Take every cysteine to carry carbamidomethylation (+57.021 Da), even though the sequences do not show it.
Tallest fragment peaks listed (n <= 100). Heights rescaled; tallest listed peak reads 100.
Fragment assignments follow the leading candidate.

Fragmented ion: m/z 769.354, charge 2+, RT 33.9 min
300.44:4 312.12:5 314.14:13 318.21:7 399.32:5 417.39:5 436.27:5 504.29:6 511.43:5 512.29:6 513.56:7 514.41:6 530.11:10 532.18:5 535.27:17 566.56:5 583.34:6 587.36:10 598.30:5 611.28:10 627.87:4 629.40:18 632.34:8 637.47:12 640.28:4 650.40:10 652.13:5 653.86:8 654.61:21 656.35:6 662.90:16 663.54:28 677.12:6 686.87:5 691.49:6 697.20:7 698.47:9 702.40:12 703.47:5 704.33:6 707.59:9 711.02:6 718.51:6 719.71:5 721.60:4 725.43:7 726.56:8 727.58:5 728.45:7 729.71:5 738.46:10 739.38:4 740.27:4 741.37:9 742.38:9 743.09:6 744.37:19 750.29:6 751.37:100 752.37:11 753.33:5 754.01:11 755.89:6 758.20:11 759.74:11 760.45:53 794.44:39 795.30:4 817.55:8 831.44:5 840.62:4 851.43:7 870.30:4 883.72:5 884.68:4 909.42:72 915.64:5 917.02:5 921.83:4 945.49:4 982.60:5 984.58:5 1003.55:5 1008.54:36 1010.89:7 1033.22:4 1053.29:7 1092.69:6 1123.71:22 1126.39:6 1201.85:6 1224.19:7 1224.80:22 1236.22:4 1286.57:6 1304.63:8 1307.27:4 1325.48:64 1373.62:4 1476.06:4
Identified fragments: 909.42 y8 | 1325.48 y12 | 760.45 precursor-H2O(2+) | 794.44 y7 | 1008.54 y9 | 663.54 y12(2+) | 1224.80 y11 | 1123.71 y10 | 654.61 y12-H2O(2+) | 744.37 b7 | 629.40 b6 | 535.27 y4 | 314.14 b3 | 650.40 y5 | 530.11 b5 | 611.28 b6-H2O | 707.59 y6 | 1304.63 b12 | 726.56 b7-H2O | 632.34 y5-H2O | 512.29 b5-H2O | 1286.57 b12-H2O | 831.44 b8 | 1003.55 b10 | 795.30 y7 isotope | 1373.62 b13-H2O
Interpretation: VITTDVDSGDWDSK [high, 99%]
Formula: C65H100N16O27
Monoisotopic mass: 1536.6944 Da
Matched intensity: 48%
Precursor neutral mass: 1536.693 Da

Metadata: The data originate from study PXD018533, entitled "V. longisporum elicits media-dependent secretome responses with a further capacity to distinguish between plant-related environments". Sample organism: Verticillium longisporum. Proteins were proteolysed with trypsin. These are CID spectra acquired on LTQ Orbitrap Velos. Fragment tolerance: 0.5 m/z.